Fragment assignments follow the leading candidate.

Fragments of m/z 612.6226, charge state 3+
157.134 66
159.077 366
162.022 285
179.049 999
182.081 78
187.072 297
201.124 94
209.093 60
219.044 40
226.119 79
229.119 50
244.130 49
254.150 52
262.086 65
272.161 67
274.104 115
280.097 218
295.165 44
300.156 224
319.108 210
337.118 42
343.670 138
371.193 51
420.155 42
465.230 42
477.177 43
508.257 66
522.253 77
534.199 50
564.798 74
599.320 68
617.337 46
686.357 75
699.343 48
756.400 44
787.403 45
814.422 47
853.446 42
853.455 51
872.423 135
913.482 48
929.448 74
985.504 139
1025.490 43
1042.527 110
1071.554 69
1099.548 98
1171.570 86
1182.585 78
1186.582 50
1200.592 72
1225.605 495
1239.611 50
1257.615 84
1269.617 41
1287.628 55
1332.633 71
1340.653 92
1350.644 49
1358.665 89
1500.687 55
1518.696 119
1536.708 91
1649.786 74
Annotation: 179.049 y1+ | 280.097 y2+ | 337.118 y3+ | 1350.644 y14+ | 1536.708 y16+ | 1649.786 y17+ | 187.072 b2+ | 300.156 b3+ | 371.193 b4+ | 699.343 b7+ | 1171.570 b12+ | 262.086 y2-H2O+ | 319.108 y3-H2O+ | 420.155 y4-H2O+ | 477.177 y5-H2O+ | 534.199 y6-H2O+ | 1332.633 y14-H2O+ | 1518.696 y16-H2O+ | 159.077 a2+ | 272.161 a3+ | 201.124 DL-CO internal | 229.119 DL internal | 274.104 TGD internal
Plausible peptides:
1) DAIADGRAKTGDLGGTGTC[Carbamidomethyl]	99%
Formula: C72H122N24O30S | Calculated monoisotopic mass: 1834.8479 Da | Precursor mass error: -1.1 ppm | Matched intensity: 50% | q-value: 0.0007 | Organism: Caenorhabditis elegans | Measured neutral mass: 1834.846 Da | Termini: one end was not made by the enzyme | Order not fixed by the main ion series: D1-A2, G6-R7, A8-D12, L13-T16

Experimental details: Material from Caenorhabditis elegans was analysed. The digesting enzyme was chymotrypsin.